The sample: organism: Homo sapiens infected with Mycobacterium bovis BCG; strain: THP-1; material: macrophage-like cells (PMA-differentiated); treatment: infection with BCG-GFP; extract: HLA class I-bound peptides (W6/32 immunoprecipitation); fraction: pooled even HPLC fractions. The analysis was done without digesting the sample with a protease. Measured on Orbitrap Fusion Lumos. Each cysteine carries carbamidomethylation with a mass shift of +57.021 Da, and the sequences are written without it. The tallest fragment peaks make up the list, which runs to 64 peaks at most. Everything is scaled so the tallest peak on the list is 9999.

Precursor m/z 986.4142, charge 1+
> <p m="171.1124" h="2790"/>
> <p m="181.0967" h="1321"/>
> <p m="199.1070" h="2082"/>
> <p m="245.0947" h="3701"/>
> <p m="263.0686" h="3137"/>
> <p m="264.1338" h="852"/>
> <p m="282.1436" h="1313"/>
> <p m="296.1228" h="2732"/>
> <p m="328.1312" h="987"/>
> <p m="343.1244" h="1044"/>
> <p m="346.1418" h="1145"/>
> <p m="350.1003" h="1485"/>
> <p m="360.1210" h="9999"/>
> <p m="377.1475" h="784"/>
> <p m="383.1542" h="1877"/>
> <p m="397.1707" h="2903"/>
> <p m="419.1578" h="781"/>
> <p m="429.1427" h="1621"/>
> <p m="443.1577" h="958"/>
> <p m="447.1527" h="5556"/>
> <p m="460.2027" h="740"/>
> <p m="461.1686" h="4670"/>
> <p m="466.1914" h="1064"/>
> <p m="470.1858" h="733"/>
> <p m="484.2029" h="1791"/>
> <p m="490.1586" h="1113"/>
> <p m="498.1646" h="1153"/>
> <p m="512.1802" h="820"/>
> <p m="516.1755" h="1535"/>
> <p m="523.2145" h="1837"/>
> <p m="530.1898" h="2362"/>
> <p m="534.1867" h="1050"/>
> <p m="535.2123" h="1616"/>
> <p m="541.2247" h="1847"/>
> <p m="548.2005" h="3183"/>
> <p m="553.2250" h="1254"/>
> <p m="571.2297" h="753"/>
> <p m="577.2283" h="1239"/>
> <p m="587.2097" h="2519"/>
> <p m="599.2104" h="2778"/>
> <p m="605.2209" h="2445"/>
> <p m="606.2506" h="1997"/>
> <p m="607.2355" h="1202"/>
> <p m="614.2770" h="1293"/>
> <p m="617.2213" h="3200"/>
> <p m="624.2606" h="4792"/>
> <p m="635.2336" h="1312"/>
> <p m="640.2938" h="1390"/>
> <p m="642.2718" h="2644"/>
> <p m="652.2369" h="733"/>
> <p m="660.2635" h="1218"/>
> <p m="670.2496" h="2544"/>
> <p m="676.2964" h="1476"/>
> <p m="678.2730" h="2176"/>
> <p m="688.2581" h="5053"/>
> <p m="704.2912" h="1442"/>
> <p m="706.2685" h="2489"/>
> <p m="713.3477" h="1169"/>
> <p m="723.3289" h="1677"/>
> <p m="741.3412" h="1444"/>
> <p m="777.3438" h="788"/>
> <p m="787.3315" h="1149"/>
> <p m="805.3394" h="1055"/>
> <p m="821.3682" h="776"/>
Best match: TPM[Oxidation]DSSAVY
Estimated probability: 0.99
Runners-up: n/a
Elemental formula: C41H63N9O17S
Calculated monoisotopic mass: 985.4063 Da
Precursor mass error: +0.7 ppm
Explained intensity: 54%
Bonds covered: 7 of 8
Observed mass: 985.407 Da
Ion assignments: b(2) = 199.11, b(3) = 346.14, b(4) = 461.17, b(5) = 548.20, b(6) = 635.23, b(7) = 706.27, b(8) = 805.34, y(8)-CH4SO = 821.37, b(3)-CH4SO = 282.14, b(4)-CH4SO = 397.17, b(4)-H2O = 443.16, b(5)-CH4SO = 484.20, b(5)-H2O = 530.19, b(6)-CH4SO = 571.23, b(6)-H2O = 617.22, b(7)-CH4SO = 642.27, b(7)-H2O = 688.26, b(8)-CH4SO = 741.34, b(8)-H2O = 787.33, a(2) = 171.11, a(6) = 607.24, a(7) = 678.27, a(8) = 777.34, M[Oxidation]DS internal = 350.10, PM[Oxidation]D internal = 360.12, PM[Oxidation]DS internal = 447.15, PM[Oxidation]DSS internal = 534.19, PM[Oxidation]DSSA internal = 605.22